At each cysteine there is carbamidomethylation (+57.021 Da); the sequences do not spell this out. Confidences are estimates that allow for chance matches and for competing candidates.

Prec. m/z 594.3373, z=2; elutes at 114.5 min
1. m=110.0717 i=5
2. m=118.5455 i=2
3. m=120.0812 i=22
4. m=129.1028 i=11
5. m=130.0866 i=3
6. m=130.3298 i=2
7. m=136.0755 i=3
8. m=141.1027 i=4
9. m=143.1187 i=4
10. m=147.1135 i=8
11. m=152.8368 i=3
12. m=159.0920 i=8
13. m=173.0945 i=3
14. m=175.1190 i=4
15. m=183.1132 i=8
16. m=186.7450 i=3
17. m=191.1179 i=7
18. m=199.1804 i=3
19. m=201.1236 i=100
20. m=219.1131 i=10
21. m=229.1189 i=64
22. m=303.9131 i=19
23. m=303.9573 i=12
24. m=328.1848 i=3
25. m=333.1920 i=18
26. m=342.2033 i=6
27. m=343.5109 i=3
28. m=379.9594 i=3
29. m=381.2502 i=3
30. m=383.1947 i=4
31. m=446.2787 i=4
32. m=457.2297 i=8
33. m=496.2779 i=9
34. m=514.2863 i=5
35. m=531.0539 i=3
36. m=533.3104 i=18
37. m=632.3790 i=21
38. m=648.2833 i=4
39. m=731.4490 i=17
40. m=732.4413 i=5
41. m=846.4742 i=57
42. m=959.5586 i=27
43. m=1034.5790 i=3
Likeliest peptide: DLIDVVSLWK, probability 99%
Molecular formula: C56H90N12O16 | Monoisotopic mass: 1186.6598 Da | Precursor mass error: +0.2 ppm | Share of listed intensity explained: 71% | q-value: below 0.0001 | Protein: F-box only protein 6 (Fbxo6, Q9QZN4) | Location: 37-46 | Organism: Mus musculus
Annotation:
129.1028: y1-H2O
130.0866: y1-NH3
147.1135: y1
159.0920: Imm-W
201.1236: a2
229.1189: b2
328.1848: IDV internal
333.1920: y2
342.2033: b3
446.2787: y3
457.2297: b4
533.3104: y4
632.3790: y5
731.4490: y6
846.4742: y7
959.5586: y8

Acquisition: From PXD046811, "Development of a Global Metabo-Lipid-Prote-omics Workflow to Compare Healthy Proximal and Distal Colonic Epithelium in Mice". The biological source of the sample is Mus musculus. Conditions of this sample: genotype: wild type; health: healthy. The sample was digested using trypsin. These are HCD spectra acquired on Q Exactive HF-X.